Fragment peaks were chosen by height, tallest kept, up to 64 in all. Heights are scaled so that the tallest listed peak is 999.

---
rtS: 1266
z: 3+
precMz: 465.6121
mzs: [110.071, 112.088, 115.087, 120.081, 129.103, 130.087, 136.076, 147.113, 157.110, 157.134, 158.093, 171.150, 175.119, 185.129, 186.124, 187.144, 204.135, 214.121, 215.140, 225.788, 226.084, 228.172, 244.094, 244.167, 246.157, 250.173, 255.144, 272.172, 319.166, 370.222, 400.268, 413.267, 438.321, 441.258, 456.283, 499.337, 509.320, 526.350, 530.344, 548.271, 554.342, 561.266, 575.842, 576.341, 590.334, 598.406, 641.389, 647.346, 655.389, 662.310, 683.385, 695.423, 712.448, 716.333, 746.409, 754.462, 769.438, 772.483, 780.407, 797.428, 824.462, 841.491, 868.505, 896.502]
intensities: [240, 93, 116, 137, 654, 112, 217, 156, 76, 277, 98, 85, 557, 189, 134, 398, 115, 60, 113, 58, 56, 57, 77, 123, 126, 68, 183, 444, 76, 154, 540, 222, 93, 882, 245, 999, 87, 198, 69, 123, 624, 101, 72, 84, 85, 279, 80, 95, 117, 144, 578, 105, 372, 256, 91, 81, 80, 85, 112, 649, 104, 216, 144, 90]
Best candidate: RVNALENVVKPR, 99%
Mods: none; Calculated monoisotopic mass: 1393.8154 Da; Explained intensity: 64%; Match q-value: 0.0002; Precursor neutral mass: 1393.814 Da; Order not shown by the fragments: R1-N3
Peak assignments: 175.119 (y1), 272.172 (y2), 400.268 (y3), 499.337 (y4), 250.173 (y4(2+)), 598.406 (y5), 712.448 (y6), 841.491 (y7), 370.222 (b3), 441.258 (b4), 554.342 (b5), 683.385 (b6), 797.428 (b7), 896.502 (b8), 157.110 (y1-18), 158.093 (y1-17), 255.144 (y2-17), 695.423 (y6-17), 824.462 (y7-17), 780.407 (b7-17), 526.350 (a5), 655.389 (a6), 769.438 (a7), 868.505 (a8), 157.134 (internal-AL-28), 185.129 (internal-AL), 186.124 (internal-VN-28), 214.121 (internal-VN), 226.084 (internal-EN-18), 228.172 (internal-VK), 244.094 (internal-EN), 112.088 (immonium R-17)

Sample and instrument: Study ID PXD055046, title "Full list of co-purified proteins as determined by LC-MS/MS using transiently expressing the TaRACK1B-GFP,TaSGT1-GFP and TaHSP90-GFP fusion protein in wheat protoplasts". The sample analysed here came from Triticum aestivum. GFP-tagged wheat proteins TaRACK1B, TaSGT1 and TaHSP90 were transiently expressed in wheat protoplasts and immunoprecipitated to identify their co-purifying interacting proteins by LC-MS/MS. Each run holds the pull-down of one bait protein. Conditions of this sample: material: protoplasts; genotype: transient expression of TaSGT1-GFP; treatment: bait TaSGT1-GFP; time: 16 h after transfection; extract: immunoprecipitation eluate. Peptides were generated by digestion with trypsin. Peptides were fragmented with HCD.